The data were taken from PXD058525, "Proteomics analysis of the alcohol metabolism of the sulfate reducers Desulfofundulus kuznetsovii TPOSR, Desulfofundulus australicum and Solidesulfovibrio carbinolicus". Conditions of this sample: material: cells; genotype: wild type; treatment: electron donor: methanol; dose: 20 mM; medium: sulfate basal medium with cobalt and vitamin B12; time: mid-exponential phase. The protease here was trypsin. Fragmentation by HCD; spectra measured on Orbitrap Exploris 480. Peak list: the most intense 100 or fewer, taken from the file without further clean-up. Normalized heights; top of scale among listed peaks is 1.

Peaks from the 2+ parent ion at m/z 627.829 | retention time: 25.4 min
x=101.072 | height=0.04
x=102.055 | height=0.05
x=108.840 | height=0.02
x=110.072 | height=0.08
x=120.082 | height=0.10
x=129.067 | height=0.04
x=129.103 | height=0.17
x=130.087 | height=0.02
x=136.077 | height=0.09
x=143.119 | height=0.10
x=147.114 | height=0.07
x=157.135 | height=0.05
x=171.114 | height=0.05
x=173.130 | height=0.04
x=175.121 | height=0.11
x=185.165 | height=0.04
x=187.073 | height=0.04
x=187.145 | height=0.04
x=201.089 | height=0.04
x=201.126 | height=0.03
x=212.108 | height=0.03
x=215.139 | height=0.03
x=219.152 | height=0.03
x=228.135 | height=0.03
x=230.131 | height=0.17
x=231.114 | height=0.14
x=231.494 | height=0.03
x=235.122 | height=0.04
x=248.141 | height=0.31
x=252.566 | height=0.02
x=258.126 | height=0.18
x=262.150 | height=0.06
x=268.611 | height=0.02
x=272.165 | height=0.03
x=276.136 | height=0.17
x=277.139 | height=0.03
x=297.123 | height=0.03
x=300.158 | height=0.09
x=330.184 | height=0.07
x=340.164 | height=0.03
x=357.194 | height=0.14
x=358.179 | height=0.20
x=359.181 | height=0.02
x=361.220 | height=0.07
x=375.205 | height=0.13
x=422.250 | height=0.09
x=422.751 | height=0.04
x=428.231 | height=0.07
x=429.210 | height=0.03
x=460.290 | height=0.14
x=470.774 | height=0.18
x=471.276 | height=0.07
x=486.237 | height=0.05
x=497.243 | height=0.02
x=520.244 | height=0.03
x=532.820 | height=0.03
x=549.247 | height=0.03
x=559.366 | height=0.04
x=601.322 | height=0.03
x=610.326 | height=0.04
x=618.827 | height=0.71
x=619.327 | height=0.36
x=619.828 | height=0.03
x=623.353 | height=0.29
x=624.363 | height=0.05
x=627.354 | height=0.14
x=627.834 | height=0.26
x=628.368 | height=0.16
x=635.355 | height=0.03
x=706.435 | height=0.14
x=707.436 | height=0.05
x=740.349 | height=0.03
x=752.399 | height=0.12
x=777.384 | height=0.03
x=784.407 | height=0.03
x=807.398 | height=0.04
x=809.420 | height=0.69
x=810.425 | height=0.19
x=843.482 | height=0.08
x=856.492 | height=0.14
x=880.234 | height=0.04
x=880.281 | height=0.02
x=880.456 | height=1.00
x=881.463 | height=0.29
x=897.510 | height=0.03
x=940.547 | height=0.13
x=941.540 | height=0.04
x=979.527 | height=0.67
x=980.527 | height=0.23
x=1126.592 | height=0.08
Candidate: QFVAGEYVVSR (prob. 0.99)
Modifications: none
Cleavages seen: 10 of 10
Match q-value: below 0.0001
Neutral mass: 1253.643 Da
Order taken from the database: none
Ions assigned: 101.072 a1+, 102.055 Imm-E, 120.082 Imm-F, 129.067 int. AG, 136.077 Imm-Y, 143.119 int. VA-CO, 171.114 int. VA, 175.121 y1+, 187.073 int. GE, 228.135 int. VAG, 248.141 a2+, 258.126 b2-H2O+, 262.150 y2+, 276.136 b2+, 277.139 b2+ isotope, 357.194 b3-H2O+, 358.179 b3-NH3+, 359.181 b3-NH3+ isotope, 361.220 y3+, 375.205 b3+, 428.231 b4-H2O+, 429.210 b4-NH3+, 460.290 y4+, 486.237 b5-NH3+, 618.827 prec-H2O++, 619.327 prec-H2O++ isotope, 619.828 prec-H2O++ 2nd isotope, 623.353 y5+, 627.834 prec++, 752.399 y6+, 809.420 y7+, 810.425 y7+ isotope, 880.456 y8+, 881.463 y8+ isotope, 979.527 y9+, 980.527 y9+ isotope, 1126.592 y10+